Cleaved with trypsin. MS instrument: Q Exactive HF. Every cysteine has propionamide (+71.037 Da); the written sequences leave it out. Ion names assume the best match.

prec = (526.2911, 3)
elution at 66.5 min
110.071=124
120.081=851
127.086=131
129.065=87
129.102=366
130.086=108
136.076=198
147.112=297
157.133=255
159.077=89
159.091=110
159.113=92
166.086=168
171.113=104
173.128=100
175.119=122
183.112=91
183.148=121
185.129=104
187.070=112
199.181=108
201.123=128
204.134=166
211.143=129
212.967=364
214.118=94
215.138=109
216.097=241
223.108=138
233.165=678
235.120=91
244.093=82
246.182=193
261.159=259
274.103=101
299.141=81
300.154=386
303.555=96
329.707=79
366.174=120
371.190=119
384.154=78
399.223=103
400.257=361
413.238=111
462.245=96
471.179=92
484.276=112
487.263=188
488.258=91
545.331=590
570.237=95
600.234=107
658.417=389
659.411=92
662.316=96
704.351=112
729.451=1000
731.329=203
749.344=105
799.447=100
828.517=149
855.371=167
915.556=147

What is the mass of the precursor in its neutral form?
Subtract 1.00728 from the m/z and multiply the result by 3: 1575.851 Da.

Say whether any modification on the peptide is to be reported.
No, nothing to report.

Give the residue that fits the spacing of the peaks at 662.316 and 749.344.
Subtraction gives 87.028, which matches the residue mass of serine (S) (87.032).

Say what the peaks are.
120.081: imm F, 129.102: y1-H2O, 130.086: y1-NH3, 147.112: y1, 157.133: internal AL-CO, 159.077: internal SA, 171.113: internal VA, 173.128: internal IS-CO, 183.112: internal IS-H2O, 185.129: internal AL, 187.070: internal AD, 201.123: internal IS, 216.097: internal QS, 233.165: a2, 244.093: internal DQ, 246.182: y2, 261.159: b2, 274.103: internal SAD, 300.154: internal LGE, 329.707: y6²⁺, 371.190: internal ALGE, 399.223: internal GELV, 413.238: internal LGEL, 545.331: y5, 658.417: y6, 662.316: b6, 729.451: y7, 731.329: b7-H2O, 749.344: b7, 828.517: y8, 915.556: y9

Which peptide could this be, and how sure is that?
FISADQSVALGELVK [99%]

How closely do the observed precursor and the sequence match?
The theoretical m/z is 526.2909, which gives an error of +0.4 ppm.